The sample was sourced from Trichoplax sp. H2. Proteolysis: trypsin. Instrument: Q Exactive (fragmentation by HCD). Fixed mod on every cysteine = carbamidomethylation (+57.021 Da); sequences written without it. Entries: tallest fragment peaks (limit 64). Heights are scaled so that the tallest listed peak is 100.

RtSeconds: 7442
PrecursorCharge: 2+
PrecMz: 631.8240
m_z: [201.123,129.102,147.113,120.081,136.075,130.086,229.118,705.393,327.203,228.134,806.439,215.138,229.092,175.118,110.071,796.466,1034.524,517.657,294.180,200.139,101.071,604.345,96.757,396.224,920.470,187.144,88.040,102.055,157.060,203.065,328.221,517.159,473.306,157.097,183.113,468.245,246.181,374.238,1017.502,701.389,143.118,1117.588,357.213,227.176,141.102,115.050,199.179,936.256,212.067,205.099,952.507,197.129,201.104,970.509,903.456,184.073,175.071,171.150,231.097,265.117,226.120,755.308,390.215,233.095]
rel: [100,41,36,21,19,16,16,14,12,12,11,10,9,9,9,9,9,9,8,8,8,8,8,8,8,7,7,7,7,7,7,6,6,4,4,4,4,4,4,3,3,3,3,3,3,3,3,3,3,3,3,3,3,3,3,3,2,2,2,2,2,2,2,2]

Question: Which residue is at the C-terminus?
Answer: K, that is, lysine.

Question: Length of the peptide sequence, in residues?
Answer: The peptide has 11 residues.

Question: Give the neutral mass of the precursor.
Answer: 1261.633 Da, found by subtracting 1.00728 from the m/z and multiplying the difference by 2.

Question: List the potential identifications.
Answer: DINNTTMVQVK
Reliability: confident, 99%

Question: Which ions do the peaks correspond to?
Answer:
88.04: a1
101.07: imm(Q)
129.10: y1-H2O
130.09: y1-NH3
147.11: y1
200.14: internal-IN-CO
201.12: a2
205.10: internal-TM-CO
228.13: internal-IN
229.09: internal-NN
229.12: b2
233.10: internal-TM
246.18: y2
327.20: internal-VQV
357.21: y3-NH3
374.24: y3
473.31: y4
604.35: y5
705.39: y6
806.44: y7
903.46: y8-NH3
1017.50: y9-NH3
1034.52: y9

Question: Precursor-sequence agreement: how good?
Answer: Using the theoretical m/z of 631.8241, one obtains an error of -0.2 ppm.

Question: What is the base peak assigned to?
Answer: m/z 201.123 is due to a2, that is, the first 2 residues (DI), charge 1+, minus CO.

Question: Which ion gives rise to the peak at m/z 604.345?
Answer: The signal at m/z 604.345 corresponds to y5, namely the last 5 residues (MVQVK), charge 1+.

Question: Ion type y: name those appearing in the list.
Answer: y1, y2, y3, y4, y5, y6, y7 and y9.